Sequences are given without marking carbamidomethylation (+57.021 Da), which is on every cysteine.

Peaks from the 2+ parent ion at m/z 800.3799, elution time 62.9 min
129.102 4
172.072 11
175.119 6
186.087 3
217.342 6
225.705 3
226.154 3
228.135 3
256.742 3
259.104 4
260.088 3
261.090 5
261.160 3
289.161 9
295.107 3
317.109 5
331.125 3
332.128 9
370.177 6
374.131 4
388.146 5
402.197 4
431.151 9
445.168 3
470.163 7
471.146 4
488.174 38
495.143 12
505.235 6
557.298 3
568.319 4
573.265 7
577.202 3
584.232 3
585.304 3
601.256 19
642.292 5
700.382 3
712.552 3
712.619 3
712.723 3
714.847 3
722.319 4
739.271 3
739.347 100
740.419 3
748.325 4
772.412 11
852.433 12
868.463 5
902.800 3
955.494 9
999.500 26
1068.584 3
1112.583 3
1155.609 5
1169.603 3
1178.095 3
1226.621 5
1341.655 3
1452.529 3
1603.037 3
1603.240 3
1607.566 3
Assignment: (carb)-GASDGGIFIPHSENR, probability 90%
PTMs: carbamylation on the N-terminus; Formula: C67H102N22O24; Theoretical neutral mass: 1598.7437 Da; Precursor error: +0.9 ppm; Intensity explained: 67%; Source protein: 60s ribosomal protein l5 (A0A0F7SHW7); Precursor neutral mass: 1598.745 Da
Explained peaks: y(6) 739.347 | b(6) 488.174 | y(8) 999.500 | b(7) 601.256 | y(7) 852.433 | b(2) 172.072 | b(5) 431.151 | y(2) 289.161 | a(7) 573.265 | b(6)-H2O 470.163 | y(1) 175.119 | y(4) 505.235 | y(11) 1226.621 | y(5) 642.292 | int(SDGG) 317.109 | b(8) 748.325 | b(3) 259.104 | y(6)-NH3 722.319 | b(4) 374.131 | y(12) 1341.655 | y(9) 1112.583 | int(GGI) 228.135 | int(SDG) 260.088 | int(SEN) 331.125 | y(10) 1169.603 | int(IF) 261.160 | y(10) 2+ 585.304 | y(13) 2+ 714.847

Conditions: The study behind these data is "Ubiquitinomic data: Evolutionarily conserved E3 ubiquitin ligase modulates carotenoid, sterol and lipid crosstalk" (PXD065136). Organism of origin: Phaffia rhodozyma. The study asks how the E3 ubiquitin ligase PTR1 regulates carotenoid, sterol and lipid metabolism in the astaxanthin-producing yeast Xanthophyllomyces dendrorhous. Ubiquitinated peptides from wild-type strain CBS 6938 cells were compared with those from a PTR1-disrupted mutant. Experimental condition: strain: CBS 6938; material: cells; time: 12 h culture; extract: K-ε-GG ubiquitin remnant peptide enrichment. Digestion: trypsin. Tandem mass spectra were obtained on Q Exactive HF-X by means of HCD fragmentation.